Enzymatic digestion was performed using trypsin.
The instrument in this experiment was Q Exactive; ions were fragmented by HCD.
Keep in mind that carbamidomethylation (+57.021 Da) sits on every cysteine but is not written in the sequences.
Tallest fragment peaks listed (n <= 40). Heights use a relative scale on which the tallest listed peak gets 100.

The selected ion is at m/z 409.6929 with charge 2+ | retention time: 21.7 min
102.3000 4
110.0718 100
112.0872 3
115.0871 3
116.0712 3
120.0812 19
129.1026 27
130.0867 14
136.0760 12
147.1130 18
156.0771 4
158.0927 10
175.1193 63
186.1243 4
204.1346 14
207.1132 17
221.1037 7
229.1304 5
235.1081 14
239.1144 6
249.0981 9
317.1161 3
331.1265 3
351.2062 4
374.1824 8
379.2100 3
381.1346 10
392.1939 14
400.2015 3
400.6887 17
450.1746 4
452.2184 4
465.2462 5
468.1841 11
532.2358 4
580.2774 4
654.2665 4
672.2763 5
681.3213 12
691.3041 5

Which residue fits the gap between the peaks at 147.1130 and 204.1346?
The spacing of 57.0216 matches glycine (G), whose residue mass is 57.0215.

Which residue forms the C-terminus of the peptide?
It is lysine (K).

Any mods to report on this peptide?
No, nothing to report.

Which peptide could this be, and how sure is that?
HTDNFGK, secure

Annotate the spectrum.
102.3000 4 unknown
110.0718 100 immonium H
112.0872 3 unknown
115.0871 3 unknown
116.0712 3 unknown
120.0812 19 immonium F
129.1026 27 y1-H2O
130.0867 14 y1-NH3
136.0760 12 unknown
147.1130 18 y1
156.0771 4 unknown
158.0927 10 unknown
175.1193 63 unknown
186.1243 4 y2-H2O
204.1346 14 y2
207.1132 17 unknown
221.1037 7 b2-H2O
229.1304 5 unknown
235.1081 14 unknown
239.1144 6 b2
249.0981 9 unknown
317.1161 3 unknown
331.1265 3 int. TDN
351.2062 4 y3
374.1824 8 unknown
379.2100 3 unknown
381.1346 10 unknown
392.1939 14 unknown
400.2015 3 unknown
400.6887 17 parent-H2O 2+
450.1746 4 b4-H2O
452.2184 4 unknown
465.2462 5 y4
468.1841 11 b4
532.2358 4 unknown
580.2774 4 y5
654.2665 4 b6-H2O
672.2763 5 b6
681.3213 12 y6
691.3041 5 unknown

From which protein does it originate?
ethanolamine-phosphate cytidylyltransferase (pcyt2, Q5XJC6, Danio rerio), residues 180 to 186 (shared; other genes: 1).